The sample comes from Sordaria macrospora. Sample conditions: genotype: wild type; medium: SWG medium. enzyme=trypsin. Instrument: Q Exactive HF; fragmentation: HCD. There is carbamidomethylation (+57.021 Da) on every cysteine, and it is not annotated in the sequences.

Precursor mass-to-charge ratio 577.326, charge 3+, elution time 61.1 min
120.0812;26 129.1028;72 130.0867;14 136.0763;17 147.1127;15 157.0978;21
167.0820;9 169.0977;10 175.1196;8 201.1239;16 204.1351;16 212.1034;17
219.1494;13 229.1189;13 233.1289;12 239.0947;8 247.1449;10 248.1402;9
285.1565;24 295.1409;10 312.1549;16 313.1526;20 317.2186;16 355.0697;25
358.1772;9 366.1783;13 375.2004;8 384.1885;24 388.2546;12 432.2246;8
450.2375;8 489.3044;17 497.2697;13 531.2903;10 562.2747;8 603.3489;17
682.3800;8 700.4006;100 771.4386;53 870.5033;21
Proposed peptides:
- GVQFVESLVAPNTALGK (prob. 99%)
Modifications: none; Molecular formula: C78H128N20O24; Theoretical neutral mass: 1728.9410 Da; Matched intensity: 80%; Cleavages seen: 13 of 16; Protein: Glucose-methanol-choline oxidoreductase N-terminal domain-containing protein (SMACR_03818, A0A8S8ZLY7); Protein positions: 506-522; Taxon: Sordaria macrospora; Order not shown by the fragments: G1-V2, E6-L8
Identified fragments: imm(F) (120.08), a2 (129.10), y1-NH3 (130.09), y1 (147.11), b2 (157.10), internal-AP (169.10), internal-SL (201.12), y2 (204.14), internal-PN (212.10), internal-FV-CO (219.15), internal-VE (229.12), internal-FV (247.14), b3 (285.16), internal-PNT-H2O (295.14), internal-PNT (313.15), y3 (317.22), internal-VQF (375.20), internal-APNT (384.19), y4 (388.25), b4 (432.22), y5 (489.30), internal-PNTAL (497.27), b5 (531.29), y6 (603.35), y7 (700.40), y8 (771.44), y9 (870.50)